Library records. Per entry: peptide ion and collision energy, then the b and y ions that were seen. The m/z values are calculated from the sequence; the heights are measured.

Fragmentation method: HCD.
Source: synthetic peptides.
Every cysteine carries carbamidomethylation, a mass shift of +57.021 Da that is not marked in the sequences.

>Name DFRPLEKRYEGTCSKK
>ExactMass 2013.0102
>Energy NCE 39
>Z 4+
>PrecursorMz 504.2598
Product m/z  Abundance    label
147.113      999          y1
210.106      140          b3++
261.639      100          y4++
263.103      90           b2
275.208      300          y2
312.163      70           y5++
362.240      390          y3
419.204      819          b3
516.257      130          b4
521.793      80           b8++
522.270      629          y4
564.777      190          y9++
584.646      180          y14+++
623.318      210          y5
628.824      230          y10++
629.341      509          b5
633.668      90           y15+++
667.846      190          b10++
680.340      310          y6
693.346      150          y11++
696.357      240          b11++
746.881      150          b12++
749.888      90           y12++
758.383      200          b6
//

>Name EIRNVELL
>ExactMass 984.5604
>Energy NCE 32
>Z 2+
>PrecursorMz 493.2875
Product m/z  Abundance    label
132.102      250          y1
243.134      20           b2
245.186      160          y2
306.677      10           b5++
371.198      10           b6++
399.235      30           b3
513.278      70           b4
612.346      210          b5
741.389      999          b6
743.441      30           y6
854.473      220          b7
//

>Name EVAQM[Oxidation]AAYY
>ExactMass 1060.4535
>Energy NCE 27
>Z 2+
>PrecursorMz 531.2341
Product m/z  Abundance    label
182.081      999          y1
229.118      30           b2
345.145      470          y2
416.182      10           y3
428.214      30           b4
575.249      70           b5
634.254      10           y5
646.286      170          b6
717.324      410          b7
880.387      140          b8
//

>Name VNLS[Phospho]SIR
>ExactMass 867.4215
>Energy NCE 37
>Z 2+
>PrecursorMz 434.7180
Product m/z  Abundance    label
175.119      999          y1
214.119      350          b2
288.203      370          y2
375.235      110          y3
//

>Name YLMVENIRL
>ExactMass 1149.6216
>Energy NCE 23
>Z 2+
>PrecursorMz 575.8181
Product m/z  Abundance    label
277.155      589          b2
288.203      40           y2
401.287      20           y3
408.195      170          b3
437.744      170          y7++
494.286      40           y8++
507.264      60           b4
510.271      40           b8++
515.330      90           y4
636.306      20           b5
644.373      340          y5
743.441      410          y6
874.482      999          y7
987.566      70           y8
//

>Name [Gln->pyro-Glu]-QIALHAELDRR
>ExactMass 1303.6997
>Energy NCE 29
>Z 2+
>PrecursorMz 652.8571
Product m/z  Abundance    label
175.119      450          y1
296.160      30           b3
331.220      999          y2
409.245      10           b4
446.247      20           y3
448.738      170          y7++
505.281      70           y8++
540.799      60           y9++
546.303      230          b5
559.331      70           y4
565.801      20           b10++
617.341      130          b6
688.374      30           y5
746.383      130          b7
759.411      60           y6
859.467      30           b8
896.470      30           y7
974.494      460          b9
1130.595     100          b10
//

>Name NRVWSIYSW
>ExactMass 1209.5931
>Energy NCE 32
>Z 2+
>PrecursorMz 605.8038
Product m/z  Abundance    label
205.097      979          y1
271.151      80           b2
292.129      999          y2
370.220      70           b3
455.193      70           y3
556.299      150          b4
643.331      300          b5
756.415      939          b6
919.478      909          b7
1006.510     490          b8
//

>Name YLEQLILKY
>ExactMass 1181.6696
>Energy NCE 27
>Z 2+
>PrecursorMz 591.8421
Product m/z  Abundance    label
182.081      150          y1
277.155      380          b2
310.176      340          y2
406.197      80           b3
423.260      180          y3
453.768      10           y7++
501.305      30           b8++
510.310      20           y8++
534.256      70           b4
536.344      120          y4
647.340      170          b5
649.428      120          y5
760.424      270          b6
777.487      180          y6
873.508      150          b7
906.529      999          y7
1001.603     40           b8
1019.614     210          y8
//

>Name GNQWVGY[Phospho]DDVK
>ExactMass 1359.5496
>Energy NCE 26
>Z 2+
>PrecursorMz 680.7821
Product m/z  Abundance    label
147.113      180          y1
172.072      80           b2
246.181      120          y2
300.130      260          b3
438.181      20           y7++
486.210      200          b4
585.278      120          b5
595.250      100          y9++
719.265      70           y5
776.286      999          y6
875.355      689          y7
1061.434     450          y8
//

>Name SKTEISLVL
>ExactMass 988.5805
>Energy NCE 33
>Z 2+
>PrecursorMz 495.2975
Product m/z  Abundance    label
132.102      999          y1
216.134      170          b2
231.170      470          y2
323.674      50           b6++
380.216      40           b7++
446.225      100          b4
559.309      200          b5
646.341      460          b6
759.425      829          b7
858.493      180          b8
//

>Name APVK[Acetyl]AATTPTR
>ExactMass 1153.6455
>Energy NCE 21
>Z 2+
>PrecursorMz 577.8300
Product m/z  Abundance    label
169.097      200          b2
175.119      50           y1
268.166      180          b3
373.219      310          y3
438.271      529          b4
444.251      100          y8++
474.267      220          y4
493.785      430          y9++
509.308      360          b5
542.311      999          y10++
575.315      320          y5
580.345      220          b6
646.352      579          y6
681.393      100          b7
717.389      809          y7
782.441      90           b8
887.495      390          y8
980.541      10           b10
986.563      160          y9
//